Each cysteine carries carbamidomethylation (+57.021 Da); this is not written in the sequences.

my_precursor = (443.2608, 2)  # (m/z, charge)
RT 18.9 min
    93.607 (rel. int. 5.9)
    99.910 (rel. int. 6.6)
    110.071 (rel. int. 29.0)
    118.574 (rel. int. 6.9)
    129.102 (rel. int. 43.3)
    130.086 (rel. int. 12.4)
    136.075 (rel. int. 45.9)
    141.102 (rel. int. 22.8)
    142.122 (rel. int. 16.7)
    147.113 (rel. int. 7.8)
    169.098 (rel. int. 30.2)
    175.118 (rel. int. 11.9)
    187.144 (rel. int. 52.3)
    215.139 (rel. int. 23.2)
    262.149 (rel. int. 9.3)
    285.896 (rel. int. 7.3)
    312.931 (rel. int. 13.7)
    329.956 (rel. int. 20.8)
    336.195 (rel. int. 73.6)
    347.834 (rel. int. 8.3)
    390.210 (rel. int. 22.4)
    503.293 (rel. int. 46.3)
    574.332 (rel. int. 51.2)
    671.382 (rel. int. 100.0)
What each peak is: 141.10 (int PA-CO), 169.10 (int PA), 175.12 (y1), 187.14 (a2), 215.14 (b2), 262.15 (y2), 336.20 (y6^2), 390.21 (y3), 503.29 (y4), 574.33 (y5), 671.38 (y6)
Likeliest peptide: ITPAIQSR
Probability: 0.99
Mods: none; Cleavages seen: 6 of 7; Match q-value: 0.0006; Measured neutral mass: 884.507 Da

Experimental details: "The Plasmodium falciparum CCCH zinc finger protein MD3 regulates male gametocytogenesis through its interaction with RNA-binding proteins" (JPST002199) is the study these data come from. Recorded for this sample: organism: Plasmodium falciparum. The peptides result from digestion with trypsin. The method of fragmentation was HCD.